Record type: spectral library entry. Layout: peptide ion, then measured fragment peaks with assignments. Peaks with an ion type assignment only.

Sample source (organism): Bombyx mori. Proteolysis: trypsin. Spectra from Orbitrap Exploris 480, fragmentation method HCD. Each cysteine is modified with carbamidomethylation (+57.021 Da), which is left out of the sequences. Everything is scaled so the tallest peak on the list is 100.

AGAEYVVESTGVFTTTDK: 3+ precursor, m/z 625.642
<pre>
200.104 : 20 <b3>
258.111 : 14 <internal GAE>
262.142 : 21 <y2>
329.149 : 20 <b4>
363.191 : 26 <y3>
421.176 : 12 <internal GAEY>
464.236 : 41 <y4>
492.209 : 27 <b5>
563.291 : 15 <a6>
565.288 : 54 <y5>
591.282 : 39 <b6>
690.352 : 16 <b7>
712.357 : 100 <y6>
811.425 : 25 <y7>
868.446 : 63 <y8>
969.497 : 18 <y9>
1056.528 : 25 <y10>
1185.570 : 13 <y11>
</pre>
Est. probability: 99%